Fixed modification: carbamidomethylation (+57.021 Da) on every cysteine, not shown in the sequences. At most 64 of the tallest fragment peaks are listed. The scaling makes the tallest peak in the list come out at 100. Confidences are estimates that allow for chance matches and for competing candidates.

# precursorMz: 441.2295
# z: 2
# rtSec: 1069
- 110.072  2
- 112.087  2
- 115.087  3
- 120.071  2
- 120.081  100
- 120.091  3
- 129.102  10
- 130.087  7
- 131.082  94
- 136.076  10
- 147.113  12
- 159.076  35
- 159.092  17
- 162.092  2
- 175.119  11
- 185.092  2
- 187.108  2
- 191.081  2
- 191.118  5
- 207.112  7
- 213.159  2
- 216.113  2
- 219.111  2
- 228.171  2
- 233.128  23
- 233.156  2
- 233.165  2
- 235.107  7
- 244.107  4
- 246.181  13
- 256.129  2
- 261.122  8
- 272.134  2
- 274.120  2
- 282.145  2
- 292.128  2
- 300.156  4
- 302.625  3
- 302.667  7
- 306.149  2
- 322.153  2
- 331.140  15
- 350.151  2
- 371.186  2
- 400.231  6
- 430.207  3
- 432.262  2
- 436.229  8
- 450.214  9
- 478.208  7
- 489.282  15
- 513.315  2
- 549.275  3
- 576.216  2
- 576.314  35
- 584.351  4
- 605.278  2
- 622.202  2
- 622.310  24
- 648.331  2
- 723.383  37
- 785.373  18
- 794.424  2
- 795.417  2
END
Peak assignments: imm(F) = 120.081; y1-H2O+ = 129.102; y1-NH3+ = 130.087; a2+ = 131.082; y1+ = 147.113; b2+ = 159.076; imm(W) = 159.092; internal-AF-CO = 191.118; internal-FS-CO = 207.112; internal-GW-CO = 216.113; internal-AF = 219.111; y2-H2O+ = 228.171; internal-FS = 235.107; internal-GW = 244.107; y2+ = 246.181; internal-FSG-H2O = 274.120; internal-FSG = 292.128; internal-SGW = 331.140; internal-SGWV = 430.207; y3+ = 432.262; internal-FSGW = 478.208; y4+ = 489.282; y5+ = 576.314; y6+ = 723.383; y7+ = 794.424
Sequence: SAFSGWVK
How sure: 99%
PTMs: none | Formula: C42H60N10O11 | Theoretical neutral mass: 880.4443 Da | Explained intensity: 70% | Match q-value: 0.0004 | Protein match: Peptide N-acetyl-beta-D-glucosaminyl asparaginase amidase A N-terminal domain-containing protein (LOC100827064, I1HJQ7) | Location: 426-433 | Precursor neutral mass: 880.444 Da

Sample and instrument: In terms of species, the sample is from Brachypodium distachyon. Recorded for this sample: material: leaf; health: healthy; extract: co-immunoprecipitation eluate, in-gel trypsin digest. The digest was prepared with trypsin. Mass spectrometer: Q Exactive HF. Fragmentation method: HCD.